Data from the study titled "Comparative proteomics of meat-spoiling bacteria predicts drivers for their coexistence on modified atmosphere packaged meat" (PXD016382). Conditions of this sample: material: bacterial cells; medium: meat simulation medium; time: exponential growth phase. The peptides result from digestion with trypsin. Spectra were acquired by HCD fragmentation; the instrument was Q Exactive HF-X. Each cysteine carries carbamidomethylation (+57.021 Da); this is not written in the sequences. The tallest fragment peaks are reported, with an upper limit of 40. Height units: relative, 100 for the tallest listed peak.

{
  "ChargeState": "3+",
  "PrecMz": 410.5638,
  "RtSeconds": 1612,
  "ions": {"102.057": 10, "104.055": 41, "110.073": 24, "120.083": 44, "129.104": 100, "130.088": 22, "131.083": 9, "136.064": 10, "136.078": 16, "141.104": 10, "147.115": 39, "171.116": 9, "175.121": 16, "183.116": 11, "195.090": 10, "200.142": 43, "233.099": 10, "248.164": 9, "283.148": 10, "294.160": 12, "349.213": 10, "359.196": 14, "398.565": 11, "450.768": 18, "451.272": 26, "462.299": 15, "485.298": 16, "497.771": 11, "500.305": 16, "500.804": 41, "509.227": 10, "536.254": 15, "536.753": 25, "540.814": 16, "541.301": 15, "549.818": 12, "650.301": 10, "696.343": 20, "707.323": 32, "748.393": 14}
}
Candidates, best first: {"MEKEHILTTK": 0.99}
Modified residues: none
Monoisotopic mass: 1228.6486 Da
Precursor error: +17.1 ppm
Bonds covered: 6 of 9
Protein: Uncharacterized protein (RAK27_02675, A0AAW9JQF5)
Location: 4-13
Protein's organism: Carnobacterium maltaromaticum
Precursor neutral mass: 1228.670 Da
Residues whose order the peaks leave open: K3-I6
Peak assignments: 102.06 -> imm E, 104.06 -> imm M, 110.07 -> imm H, 129.10 -> y1-18, 130.09 -> y1-17, 147.12 -> y1, 233.10 -> a2, 248.16 -> y2, 349.21 -> y3, 462.30 -> y4, 485.30 -> y8(2+), 540.81 -> y9-18(2+), 541.30 -> y9-17(2+), 549.82 -> y9(2+)